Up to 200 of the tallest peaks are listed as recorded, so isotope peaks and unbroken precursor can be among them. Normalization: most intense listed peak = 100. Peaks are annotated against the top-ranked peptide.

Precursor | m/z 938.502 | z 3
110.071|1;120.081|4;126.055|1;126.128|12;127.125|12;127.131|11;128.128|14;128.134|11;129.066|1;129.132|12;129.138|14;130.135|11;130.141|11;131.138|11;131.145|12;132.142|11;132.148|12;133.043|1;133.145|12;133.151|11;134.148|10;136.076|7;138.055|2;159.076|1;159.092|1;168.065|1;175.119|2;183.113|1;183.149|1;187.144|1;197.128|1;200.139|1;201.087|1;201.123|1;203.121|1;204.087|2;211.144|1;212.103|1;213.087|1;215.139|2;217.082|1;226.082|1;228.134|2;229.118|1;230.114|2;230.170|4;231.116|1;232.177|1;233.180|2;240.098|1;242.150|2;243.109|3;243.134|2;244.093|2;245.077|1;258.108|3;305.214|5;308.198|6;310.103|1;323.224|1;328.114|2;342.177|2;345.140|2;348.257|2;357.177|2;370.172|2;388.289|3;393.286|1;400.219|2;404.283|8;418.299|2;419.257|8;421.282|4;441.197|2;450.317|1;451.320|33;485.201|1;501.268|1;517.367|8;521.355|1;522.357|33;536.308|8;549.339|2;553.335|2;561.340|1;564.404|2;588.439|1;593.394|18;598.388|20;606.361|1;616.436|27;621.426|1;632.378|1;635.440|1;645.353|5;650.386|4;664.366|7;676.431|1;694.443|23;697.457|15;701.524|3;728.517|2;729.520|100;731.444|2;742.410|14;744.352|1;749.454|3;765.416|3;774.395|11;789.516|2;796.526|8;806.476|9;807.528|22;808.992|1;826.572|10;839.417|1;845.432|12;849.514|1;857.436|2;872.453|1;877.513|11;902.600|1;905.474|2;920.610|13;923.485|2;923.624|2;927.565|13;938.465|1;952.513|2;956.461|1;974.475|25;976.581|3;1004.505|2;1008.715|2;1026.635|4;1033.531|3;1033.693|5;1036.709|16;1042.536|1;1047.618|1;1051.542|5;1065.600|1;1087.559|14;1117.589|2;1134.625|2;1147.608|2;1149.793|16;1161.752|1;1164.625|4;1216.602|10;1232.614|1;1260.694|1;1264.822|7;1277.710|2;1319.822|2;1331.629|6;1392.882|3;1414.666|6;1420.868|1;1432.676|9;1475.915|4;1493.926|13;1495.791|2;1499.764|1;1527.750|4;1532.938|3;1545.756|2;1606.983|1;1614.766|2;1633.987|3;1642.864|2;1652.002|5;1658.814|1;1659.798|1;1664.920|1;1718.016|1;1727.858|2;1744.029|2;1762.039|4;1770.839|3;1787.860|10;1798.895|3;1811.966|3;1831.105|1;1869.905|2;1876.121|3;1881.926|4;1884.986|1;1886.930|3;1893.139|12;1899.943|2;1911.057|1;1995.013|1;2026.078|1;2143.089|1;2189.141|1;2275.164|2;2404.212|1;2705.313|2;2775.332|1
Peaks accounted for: 451.320 [y1]; 974.475 [b6]; 598.388 [y2]; 697.457 [y3]; 128.128 [reporter]; 1087.559 [b7]; 129.138 [reporter]; 927.565 [y5]; 845.432 [b5]; 127.125 [reporter]; 133.145 [reporter]; 129.132 [reporter]; 132.148 [reporter]; 131.145 [reporter]; 126.128 [reporter]; 131.138 [reporter]; 774.395 [b4]; 130.141 [reporter]; 128.134 [reporter]; 127.131 [reporter]; 133.151 [reporter]; 132.142 [reporter]; 130.135 [reporter]; 134.148 [reporter]; 1787.860 [b13]; 1216.602 [b8]; 1432.676 [b10]; 419.257 [b1]; 796.526 [y4]; 1414.666 [b10-H2O]; 1331.629 [b9]; 645.353 [b3]; 305.214 [tag ion]; 1527.750 [b11-H2O]; 1026.635 [y6]; 120.081 [imm(F)]; 1886.930 [b14]; 1770.839 [b13-NH3]; 342.177 [int NQV]; 1545.756 [b11]; 1869.905 [b14-NH3]; 956.461 [b6-H2O]
Likeliest peptide: (tmtpro)-NPEEAELEDTLNQVMVVFK(tmtpro)
Probability: 99%
Modifications: a TMTpro tag on the N-terminus and a TMTpro tag on K19
Elemental formula: C112[13C]14H203N25[15N]4O40S
Monoisotopic mass: 2812.4814 Da
Explained intensity: 40%
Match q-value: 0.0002
From protein: Cullin-1 (Cul1, A0A8I5Y0H0)
Precursor neutral mass: 2812.484 Da
Stretches of unproven order: P2-E3, N12-Q13

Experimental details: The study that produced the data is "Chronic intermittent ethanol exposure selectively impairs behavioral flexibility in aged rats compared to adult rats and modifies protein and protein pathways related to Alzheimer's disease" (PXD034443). Biological source: Rattus norvegicus. Experimental condition: material: hippocampus; time: young adult (8 weeks old at start); tmt mix: ethanol gavage and water gavage rats; fraction: 24. The proteins were cleaved with trypsin. Analysis was carried out on Q Exactive HF.